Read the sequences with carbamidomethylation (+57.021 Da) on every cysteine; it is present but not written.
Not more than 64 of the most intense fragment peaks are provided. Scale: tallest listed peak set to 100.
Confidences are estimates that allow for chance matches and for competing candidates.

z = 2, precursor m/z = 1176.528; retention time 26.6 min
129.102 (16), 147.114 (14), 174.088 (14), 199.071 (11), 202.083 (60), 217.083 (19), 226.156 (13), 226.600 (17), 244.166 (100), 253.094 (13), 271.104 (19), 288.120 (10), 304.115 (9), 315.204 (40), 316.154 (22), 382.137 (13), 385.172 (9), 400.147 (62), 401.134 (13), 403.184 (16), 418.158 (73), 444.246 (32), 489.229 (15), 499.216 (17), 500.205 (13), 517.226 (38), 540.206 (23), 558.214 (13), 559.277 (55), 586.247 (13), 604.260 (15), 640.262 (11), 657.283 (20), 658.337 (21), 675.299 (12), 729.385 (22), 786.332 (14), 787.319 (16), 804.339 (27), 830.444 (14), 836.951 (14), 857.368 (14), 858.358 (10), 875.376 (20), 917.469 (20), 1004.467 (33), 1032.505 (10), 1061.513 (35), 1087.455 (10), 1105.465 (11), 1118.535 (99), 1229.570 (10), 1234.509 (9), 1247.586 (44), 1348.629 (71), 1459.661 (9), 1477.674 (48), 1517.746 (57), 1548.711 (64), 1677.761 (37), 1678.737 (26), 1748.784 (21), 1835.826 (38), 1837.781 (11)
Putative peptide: NSSEVSAEAETEGGSSTAVDEAPK
How sure: firm
Also possible: none found
Molecular formula: C93H150N26O45; Calculated monoisotopic mass: 2351.0248 Da; Matched intensity: 84%
Explained peaks:
129.102 16 y1-H2O+
147.114 14 y1+
174.088 14 a2+
199.071 11 SE-H2O internal
202.083 60 b2+
217.083 19 SE internal
226.156 13 y2-H2O+
226.600 17 unassigned
244.166 100 y2+
253.094 13 unassigned
271.104 19 b3-H2O+
288.120 10 SAE internal
304.115 9 SSE internal
315.204 40 y3+
316.154 22 SEV internal
382.137 13 unassigned
385.172 9 unassigned
400.147 62 b4-H2O+
401.134 13 b4-NH3+
403.184 16 SSEV internal
418.158 73 b4+
444.246 32 y4+
489.229 15 a5+
499.216 17 b5-H2O+
500.205 13 b5-NH3+
517.226 38 b5+
540.206 23 unassigned
558.214 13 unassigned
559.277 55 y5+
586.247 13 b6-H2O+
604.260 15 b6+
640.262 11 unassigned
657.283 20 b7-H2O+
658.337 21 y6+
675.299 12 b7+
729.385 22 y7+
786.332 14 b8-H2O+
787.319 16 b8-NH3+
804.339 27 b8+
830.444 14 unassigned
836.951 14 unassigned
857.368 14 b9-H2O+
858.358 10 b9-NH3+
875.376 20 b9+
917.469 20 y9+
1004.467 33 unassigned
1032.505 10 unassigned
1061.513 35 y11+
1087.455 10 b11-H2O+
1105.465 11 b11+
1118.535 99 y12+
1229.570 10 y13-H2O+
1234.509 9 b12+
1247.586 44 y13+
1348.629 71 y14+
1459.661 9 y15-H2O+
1477.674 48 y15+
1517.746 57 unassigned
1548.711 64 y16+
1677.761 37 y17+
1678.737 26 unassigned
1748.784 21 y18+
1835.826 38 y19+
1837.781 11 unassigned

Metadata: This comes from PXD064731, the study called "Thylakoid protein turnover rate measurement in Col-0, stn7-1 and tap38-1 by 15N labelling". In terms of species, the sample is from Arabidopsis thaliana. The digest was prepared with trypsin. Acquired on Orbitrap Exploris 240 with HCD.